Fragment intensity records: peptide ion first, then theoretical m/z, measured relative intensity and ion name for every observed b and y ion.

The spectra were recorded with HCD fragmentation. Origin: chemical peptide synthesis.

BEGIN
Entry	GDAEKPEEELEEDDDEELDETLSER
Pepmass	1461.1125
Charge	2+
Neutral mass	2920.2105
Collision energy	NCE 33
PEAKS
175.119,29.5% = y1
244.093,100.0% = b3
373.135,57.2% = b4
391.194,49.5% = y3
734.368,99.9% = y6
849.395,33.0% = y7
962.479,34.1% = y8
1098.495,36.9% = b10
1220.564,52.1% = y10
1275.048,52.7% = y21++
1335.591,51.4% = y11
END

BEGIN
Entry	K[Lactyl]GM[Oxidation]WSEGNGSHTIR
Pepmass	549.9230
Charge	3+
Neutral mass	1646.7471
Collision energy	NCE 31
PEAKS
175.119,98.0% = y1
258.145,90.3% = b2
263.658,29.1% = y4++
288.203,21.6% = y2
307.174,18.7% = y5++
335.685,36.3% = y6++
339.649,2.4% = b5++
389.251,58.5% = y3
392.707,13.0% = y7++
405.180,67.6% = b3
421.217,44.4% = y8++
432.681,0.4% = b7++
485.739,20.0% = y9++
518.214,9.8% = b9++
526.310,49.3% = y4
529.255,100.0% = y10++
591.260,12.2% = b4
622.294,58.6% = y11++
630.259,1.2% = b11++
670.363,62.2% = y6
678.292,8.6% = b5
695.812,23.2% = y12++
724.323,48.3% = y13++
737.325,0.8% = b13++
784.406,19.0% = y7
807.334,3.7% = b6
841.427,74.6% = y8
864.356,5.3% = b7
970.470,26.4% = y9
978.399,0.2% = b8
1035.420,2.2% = b9
1057.502,32.7% = y10
1243.581,9.8% = y11
END

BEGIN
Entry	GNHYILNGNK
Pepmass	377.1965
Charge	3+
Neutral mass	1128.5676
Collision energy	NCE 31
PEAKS
147.113,19.2% = y1
172.072,11.3% = b2
216.614,2.4% = y4++
261.156,13.2% = y2
273.156,3.4% = y5++
309.131,32.1% = b3
318.177,37.6% = y3
349.685,0.4% = b6++
406.706,0.1% = b7++
432.220,100.0% = y4
472.194,55.3% = b4
479.759,1.2% = y8++
536.780,0.8% = y9++
545.304,35.5% = y5
585.278,49.9% = b5
658.388,0.4% = y6
698.362,5.9% = b6
821.452,1.0% = y7
END

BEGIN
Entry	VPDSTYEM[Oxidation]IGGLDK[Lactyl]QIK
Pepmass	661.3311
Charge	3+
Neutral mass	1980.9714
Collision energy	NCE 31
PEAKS
147.113,100.0% = y1
197.128,23.1% = b2
260.197,28.7% = y2
312.155,16.2% = b3
437.256,0.8% = y7++
465.766,4.0% = y8++
500.235,18.5% = b5
522.308,2.0% = y9++
588.372,19.8% = y4
660.347,9.3% = y11++
663.298,8.3% = b6
703.398,17.7% = y5
792.341,17.3% = b7
816.483,1.2% = y6
873.504,18.2% = y7
918.440,4.4% = b16++
930.525,39.7% = y8
939.376,15.0% = b8
1043.609,27.9% = y9
1052.460,2.7% = b9
END

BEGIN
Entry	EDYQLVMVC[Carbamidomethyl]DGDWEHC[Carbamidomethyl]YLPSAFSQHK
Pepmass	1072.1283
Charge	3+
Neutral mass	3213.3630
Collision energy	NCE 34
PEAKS
147.113,24.1% = y1
245.077,29.5% = b2
284.172,23.1% = y2
408.140,17.8% = b3
499.262,25.3% = y4
536.199,31.1% = b4
646.331,19.4% = y5
649.283,35.0% = b5
717.368,9.1% = y6
737.848,12.2% = y12++
748.351,13.0% = b6
901.453,100.0% = y8
981.434,14.0% = y16++
1014.537,21.5% = y9
1118.962,21.4% = y18++
1168.497,11.1% = y19++
1177.600,23.0% = y10
1234.017,22.3% = y20++
1337.631,29.2% = y11
1474.690,15.7% = y12
END

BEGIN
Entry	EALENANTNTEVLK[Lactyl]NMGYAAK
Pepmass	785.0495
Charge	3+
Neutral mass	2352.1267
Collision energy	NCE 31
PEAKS
147.113,82.9% = y1
201.087,88.4% = b2
218.150,62.3% = y2
289.187,54.9% = y3
314.171,13.0% = b3
443.214,18.0% = b4
452.250,42.5% = y4
477.739,9.5% = y8++
509.272,80.3% = y5
534.281,20.7% = y9++
557.257,14.0% = b5
628.294,14.0% = b6
640.312,66.1% = y6
742.337,13.8% = b7
754.355,99.9% = y7
755.882,0.7% = y13++
800.397,1.7% = b14++
843.384,10.0% = b8
857.418,8.8% = b15++
954.471,100.0% = y8
957.427,18.4% = b9
1020.489,4.2% = y18++
1058.475,3.4% = b10
1067.555,86.9% = y9
1166.624,30.2% = y10
1187.517,16.9% = b11
1286.586,5.9% = b12
1295.666,5.4% = y11
1396.714,8.7% = y12
1510.757,0.5% = y13
1599.786,5.7% = b14
1611.805,1.2% = y14
END

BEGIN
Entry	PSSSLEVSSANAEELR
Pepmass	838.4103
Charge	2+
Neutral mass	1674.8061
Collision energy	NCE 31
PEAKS
175.119,36.6% = y1
185.092,12.5% = b2
272.124,5.8% = b3
288.203,27.7% = y2
359.156,18.2% = b4
417.246,4.9% = y3
472.240,8.6% = b5
546.288,3.4% = y4
617.325,7.5% = y5
659.336,0.7% = y12++
700.351,5.7% = b7
731.368,10.4% = y6
787.383,7.3% = b8
802.405,8.4% = y7
889.437,27.6% = y8
976.469,100.0% = y9
1075.538,45.8% = y10
1130.532,0.8% = b12
1204.580,47.8% = y11
1317.664,15.0% = y12
1404.697,1.7% = y13
1491.729,10.7% = y14
1501.702,3.7% = b15
1578.761,11.9% = y15
END

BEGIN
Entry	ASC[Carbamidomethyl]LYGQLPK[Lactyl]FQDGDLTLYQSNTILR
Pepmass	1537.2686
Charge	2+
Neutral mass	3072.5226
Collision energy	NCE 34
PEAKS
159.076,4.0% = b2
175.119,35.1% = y1
288.203,24.8% = y2
401.287,16.2% = y3
432.191,3.4% = b4
502.335,18.2% = y4
616.378,19.1% = y5
652.276,34.7% = b6
703.410,63.6% = y6
831.468,66.4% = y7
876.898,13.8% = b15++
983.964,3.9% = b17++
994.532,100.0% = y8
1091.063,13.4% = y18++
1107.616,52.5% = y9
1147.605,5.0% = y19++
1208.663,57.6% = y10
1321.747,79.6% = y11
1436.774,15.0% = y12
1493.796,95.7% = y13
1608.823,42.1% = y14
1736.881,33.3% = y15
1883.950,33.4% = y16
END

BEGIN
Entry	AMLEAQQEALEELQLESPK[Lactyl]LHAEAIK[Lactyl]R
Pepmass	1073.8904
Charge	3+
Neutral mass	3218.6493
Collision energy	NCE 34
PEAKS
175.119,98.1% = y1
203.085,73.2% = b2
316.169,33.3% = b3
375.235,25.1% = y2
445.212,28.2% = b4
559.356,45.8% = y4
688.399,24.7% = y5
697.394,19.3% = y11++
759.436,45.6% = y6
896.495,62.9% = y7
972.445,14.2% = b9
1009.579,33.8% = y8
1209.695,19.0% = y9
1306.748,100.0% = y10
1393.780,89.3% = y11
1522.822,60.6% = y12
1635.906,31.7% = y13
END

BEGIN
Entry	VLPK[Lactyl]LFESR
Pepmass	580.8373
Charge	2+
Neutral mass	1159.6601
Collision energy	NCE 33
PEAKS
175.119,9.2% = y1
213.160,10.9% = b2
262.151,18.0% = y2
391.194,2.6% = y3
426.235,1.5% = y6++
474.761,93.6% = y7++
510.329,1.0% = b4
531.303,2.5% = y8++
538.262,13.7% = y4
651.346,37.7% = y5
851.462,21.3% = y6
948.515,100.0% = y7
END